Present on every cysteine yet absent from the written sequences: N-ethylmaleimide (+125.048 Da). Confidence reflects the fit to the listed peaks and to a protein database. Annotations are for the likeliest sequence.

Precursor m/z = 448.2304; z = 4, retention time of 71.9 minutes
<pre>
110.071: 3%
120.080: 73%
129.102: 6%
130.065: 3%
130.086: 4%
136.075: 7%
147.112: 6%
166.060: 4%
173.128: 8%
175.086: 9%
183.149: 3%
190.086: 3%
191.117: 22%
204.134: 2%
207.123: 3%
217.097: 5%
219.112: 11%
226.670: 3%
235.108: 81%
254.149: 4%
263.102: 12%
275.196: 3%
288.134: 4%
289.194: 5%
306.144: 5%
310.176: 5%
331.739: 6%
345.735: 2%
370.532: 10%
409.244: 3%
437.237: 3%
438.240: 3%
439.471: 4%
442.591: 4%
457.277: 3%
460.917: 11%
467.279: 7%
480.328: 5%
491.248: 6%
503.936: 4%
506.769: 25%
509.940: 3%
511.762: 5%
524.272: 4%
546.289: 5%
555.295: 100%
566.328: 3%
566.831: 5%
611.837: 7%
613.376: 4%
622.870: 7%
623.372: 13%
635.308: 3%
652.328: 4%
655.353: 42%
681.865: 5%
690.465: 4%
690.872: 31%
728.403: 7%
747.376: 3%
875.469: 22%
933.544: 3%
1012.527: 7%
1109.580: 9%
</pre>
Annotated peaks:
147.112,y1 +K
204.134,y2 +G
457.277,y5 +PGV
613.376,y6 +R
728.403,y7 +D
875.469,y8 +F
438.240,y8++
1012.527,y9 +H
506.769,y9++
1109.580,y10 +P
555.295,y10++
370.532,y10+++
611.837,y11++ +L
655.353,y12++ +S
437.237,y12+++
690.872,y13++ +A
460.917,y13+++
509.940,y14+++ +F
263.102,b2 +DF
129.102,y1-H2O
130.086,y1-NH3
546.289,y10-H2O++
681.865,y13-H2O++
235.108,a2
191.117,int FA-CO
219.112,int FA
254.149,int PGV
288.134,int FAS-H2O
306.144,int FAS
110.071,Imm-H
120.080,Imm-F
Call: DFFASLPHFDRPGVGK (99%)
Mods: none
Molecular formula: C84H120N22O22
Share of listed intensity explained: 77%
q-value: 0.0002
Stretches of unproven order: D1-F2, P12-V14

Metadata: Species listed for the study: Yarrowia lipolytica and Rhodotorula toruloides. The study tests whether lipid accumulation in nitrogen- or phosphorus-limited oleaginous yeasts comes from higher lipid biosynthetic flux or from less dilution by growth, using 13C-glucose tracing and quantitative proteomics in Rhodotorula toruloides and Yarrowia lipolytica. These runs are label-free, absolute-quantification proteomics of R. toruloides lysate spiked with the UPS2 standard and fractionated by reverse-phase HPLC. Sample conditions: strain: IFO0880; material: cells; method: label-free data-dependent acquisition, Orbitrap Fusion Lumos. Enzyme: trypsin. Spectra were acquired by HCD fragmentation.